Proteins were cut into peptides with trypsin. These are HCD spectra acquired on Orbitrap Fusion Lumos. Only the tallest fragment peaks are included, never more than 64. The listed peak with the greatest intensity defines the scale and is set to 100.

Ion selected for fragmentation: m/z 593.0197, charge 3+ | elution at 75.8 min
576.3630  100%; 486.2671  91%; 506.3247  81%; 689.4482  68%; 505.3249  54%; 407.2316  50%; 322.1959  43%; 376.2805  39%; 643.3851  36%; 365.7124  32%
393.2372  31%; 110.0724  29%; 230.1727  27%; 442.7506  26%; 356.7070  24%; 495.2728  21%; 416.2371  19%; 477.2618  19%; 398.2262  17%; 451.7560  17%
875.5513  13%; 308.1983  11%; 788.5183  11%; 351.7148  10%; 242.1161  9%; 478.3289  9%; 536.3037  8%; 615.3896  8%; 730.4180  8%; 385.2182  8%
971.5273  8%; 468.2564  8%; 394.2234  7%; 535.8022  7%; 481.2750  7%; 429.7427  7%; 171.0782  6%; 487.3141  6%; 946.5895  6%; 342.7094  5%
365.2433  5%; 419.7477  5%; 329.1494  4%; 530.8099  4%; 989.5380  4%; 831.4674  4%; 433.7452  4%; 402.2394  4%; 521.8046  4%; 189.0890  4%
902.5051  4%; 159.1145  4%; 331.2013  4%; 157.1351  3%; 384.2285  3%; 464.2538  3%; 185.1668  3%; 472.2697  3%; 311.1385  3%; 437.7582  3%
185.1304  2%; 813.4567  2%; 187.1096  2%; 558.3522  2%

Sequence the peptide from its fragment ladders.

The 3+ precursor ion, m/z 593.0197, has neutral mass 1776.037 Da.

y ions in order from the C-terminus, measured from water plus a proton (19.018):
y1 376.2805: +357.2627 = K(+229.16)
y2 505.3249: +129.0444 = E
y3 576.3630: +71.0381 = A
y4 689.4482: +113.0852 = L/I
y5 788.5183: +99.0701 = V
y6 875.5513: +87.0330 = S
y7 946.5895: +71.0382 = A
Gap from the last y ion to MH+: 830.46 = a gap, left open

b-ion series, N-terminus onward, starting at 1.007 (a proton):
b1 393.2372: +392.2299 = Y with the terminal +229.16
b2 506.3247: +113.0875 = L/I
b3 643.3851: +137.0604 = H
b4 730.4180: +87.0329 = S
b5 831.4674: +101.0494 = T
b6 902.5051: +71.0377 = A
b7 989.5380: +87.0329 = S

The matched peptide is [+229.1629]-YIHSTASVLAEK[+229.1629], calculated mass 1776.019 Da. The masses do not tell L from I, so that choice is not read from the ladders.

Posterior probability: 99%
Peak annotations: 110.0724 immonium H | 157.1351 LA-CO internal | 159.1145 SV-CO internal | 171.0782 ST-H2O internal | 185.1304 LA internal | 187.1096 SV internal | 189.0890 ST internal | 230.1727 cleaved tag | 322.1959 b3^2+ | 356.7070 b4-H2O^2+ | 365.2433 a1 | 365.7124 b4^2+ | 376.2805 y1 | 393.2372 b1 | 407.2316 b5-H2O^2+ | 416.2371 b5^2+ | 442.7506 b6-H2O^2+ | 451.7560 b6^2+ | 478.3289 a2 | 486.2671 b7-H2O^2+ | 487.3141 y2-H2O | 495.2728 b7^2+ | 505.3249 y2 | 506.3247 b2 | 535.8022 b8-H2O^2+ | 536.3037 b8-H2O^2+ iso1 | 558.3522 y3-H2O | 576.3630 y3 | 615.3896 a3 | 643.3851 b3 | 689.4482 y4 | 730.4180 b4 | 788.5183 y5 | 813.4567 b5-H2O | 831.4674 b5 | 875.5513 y6 | 902.5051 b6 | 946.5895 y7 | 971.5273 b7-H2O | 989.5380 b7